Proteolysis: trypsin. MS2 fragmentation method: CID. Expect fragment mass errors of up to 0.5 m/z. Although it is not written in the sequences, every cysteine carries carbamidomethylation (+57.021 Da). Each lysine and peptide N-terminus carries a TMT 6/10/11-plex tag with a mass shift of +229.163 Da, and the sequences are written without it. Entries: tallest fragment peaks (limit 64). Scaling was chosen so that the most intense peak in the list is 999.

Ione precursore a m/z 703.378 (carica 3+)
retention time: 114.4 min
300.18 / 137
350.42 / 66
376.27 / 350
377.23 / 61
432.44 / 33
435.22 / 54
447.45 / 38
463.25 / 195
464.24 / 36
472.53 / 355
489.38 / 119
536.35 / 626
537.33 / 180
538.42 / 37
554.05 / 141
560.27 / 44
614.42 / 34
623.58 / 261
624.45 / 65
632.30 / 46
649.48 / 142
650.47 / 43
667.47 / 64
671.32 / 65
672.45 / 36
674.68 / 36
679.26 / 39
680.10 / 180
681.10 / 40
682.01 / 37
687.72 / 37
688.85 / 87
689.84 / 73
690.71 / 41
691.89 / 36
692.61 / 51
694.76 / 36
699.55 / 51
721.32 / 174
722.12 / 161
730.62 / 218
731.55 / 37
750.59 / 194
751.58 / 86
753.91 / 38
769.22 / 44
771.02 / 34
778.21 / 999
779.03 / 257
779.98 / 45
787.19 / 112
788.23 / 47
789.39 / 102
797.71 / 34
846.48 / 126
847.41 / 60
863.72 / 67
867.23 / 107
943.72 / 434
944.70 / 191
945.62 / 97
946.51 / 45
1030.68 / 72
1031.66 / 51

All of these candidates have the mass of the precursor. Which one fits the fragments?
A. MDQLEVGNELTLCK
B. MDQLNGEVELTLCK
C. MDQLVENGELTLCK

Answer: A
b and y ions matched to peaks: 10 for A, 6 for B and 7 for C.

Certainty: high, 99%
Ion assignments: y1 = 376.27; y2 = 536.35; y3 = 649.48; y4 = 750.59; y5 = 863.72; y7++ = 554.05; b5 = 846.48; b10++ = 680.10; b11++ = 730.62; b12++ = 787.19; b13++ = 867.23; b12-H2O++ = 778.21; b9++ or y9-NH3++ = 623.58; y1 M+1 = 377.23; y2 M+1 = 537.33; y3 M+1 = 650.47; y4 M+1 = 751.58; b5 M+1 = 847.41